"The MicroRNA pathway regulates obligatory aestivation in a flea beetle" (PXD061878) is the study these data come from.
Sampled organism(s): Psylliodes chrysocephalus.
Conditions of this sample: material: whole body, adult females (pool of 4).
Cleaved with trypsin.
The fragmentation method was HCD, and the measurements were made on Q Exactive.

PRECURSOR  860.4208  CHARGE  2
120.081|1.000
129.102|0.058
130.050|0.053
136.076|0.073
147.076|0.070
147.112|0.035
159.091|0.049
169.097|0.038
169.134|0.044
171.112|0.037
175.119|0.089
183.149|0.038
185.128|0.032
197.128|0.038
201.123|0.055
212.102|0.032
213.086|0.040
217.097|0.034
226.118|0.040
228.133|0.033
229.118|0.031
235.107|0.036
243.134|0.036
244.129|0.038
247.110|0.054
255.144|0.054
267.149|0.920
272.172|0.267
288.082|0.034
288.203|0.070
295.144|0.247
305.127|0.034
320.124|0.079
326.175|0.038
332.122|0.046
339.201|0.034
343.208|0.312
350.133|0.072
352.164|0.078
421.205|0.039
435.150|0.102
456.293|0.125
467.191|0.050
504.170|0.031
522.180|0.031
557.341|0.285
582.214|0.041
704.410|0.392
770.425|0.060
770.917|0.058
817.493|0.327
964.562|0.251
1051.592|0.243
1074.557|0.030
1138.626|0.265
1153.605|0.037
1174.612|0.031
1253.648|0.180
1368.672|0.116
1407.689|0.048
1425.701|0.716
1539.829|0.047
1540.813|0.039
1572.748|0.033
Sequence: FFGDDSSFLFTLAPR
ID confidence: 99%
Also possible: none
Chemical formula: C82H114N18O23 | Theoretical neutral mass: 1718.8304 Da | Taxon: Psylliodes chrysocephalus | Residues whose order the peaks leave open: none
Peak identities:
* 120.081 = immonium F
* 169.097 = internal AP
* 175.119 = y(1)
* 185.128 = internal LA
* 217.097 = internal SF-H2O
* 235.107 = internal SF
* 255.144 = y(2)-NH3
* 267.149 = a(2)
* 272.172 = y(2)
* 288.082 = internal GDD
* 295.144 = b(2)
* 320.124 = internal FGD
* 343.208 = y(3)
* 352.164 = b(3)
* 435.150 = internal FGDD
* 456.293 = y(4)
* 467.191 = b(4)
* 557.341 = y(5)
* 582.214 = b(5)
* 704.410 = y(6)
* 817.493 = y(7)
* 964.562 = y(8)
* 1051.592 = y(9)
* 1138.626 = y(10)
* 1253.648 = y(11)
* 1368.672 = y(12)
* 1407.689 = y(13)-H2O
* 1425.701 = y(13)